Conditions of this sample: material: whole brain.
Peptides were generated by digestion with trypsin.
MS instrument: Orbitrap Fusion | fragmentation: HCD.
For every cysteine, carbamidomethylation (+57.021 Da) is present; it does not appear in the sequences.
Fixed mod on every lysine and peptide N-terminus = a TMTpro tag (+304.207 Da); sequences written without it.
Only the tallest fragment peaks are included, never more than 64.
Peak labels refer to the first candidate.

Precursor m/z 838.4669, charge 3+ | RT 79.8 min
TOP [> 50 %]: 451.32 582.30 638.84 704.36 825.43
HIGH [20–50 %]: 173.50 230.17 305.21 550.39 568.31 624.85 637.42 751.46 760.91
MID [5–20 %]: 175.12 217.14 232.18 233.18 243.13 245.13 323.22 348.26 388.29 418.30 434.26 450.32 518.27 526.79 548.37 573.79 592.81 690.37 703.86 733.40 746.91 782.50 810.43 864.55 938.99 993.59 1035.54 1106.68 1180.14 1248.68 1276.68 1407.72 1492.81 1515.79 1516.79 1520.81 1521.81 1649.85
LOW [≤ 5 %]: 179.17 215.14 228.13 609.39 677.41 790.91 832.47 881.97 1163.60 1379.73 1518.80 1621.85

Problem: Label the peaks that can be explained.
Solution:
451.32  y_1 +K
550.39  y_2 +V
637.42  y_3 +S
751.46  y_4 +N
864.55  y_5 +L
993.59  y_6 +E
1106.68  y_7 +I
434.26  b_1 +E
1035.54  b_6
518.27  b_6 2+
1163.60  b_7 +Q
582.30  b_7 2+
1276.68  b_8 +L
638.84  b_8 2+
1407.72  b_9 +M
704.36  b_9 2+
1520.81  b_10 +I
760.91  b_10 2+
1649.85  b_11 +E
825.43  b_11 2+
881.97  b_12 2+ +L
938.99  b_13 2+ +N
573.79  b_7-NH3 2+
1248.68  a_8
1379.73  a_9
1492.81  a_10
1621.85  a_11
215.14  internal IE-CO
217.14  internal LM-CO
228.13  internal LN
243.13  internal IE
245.13  internal LM
305.21  whole tag
1521.81  b_10 isotope

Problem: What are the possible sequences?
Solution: ERETSQQLMIELNSVK, probability 99%

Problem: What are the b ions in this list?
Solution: b1, b6, b7, b8, b9, b10, b11, b12 and b13.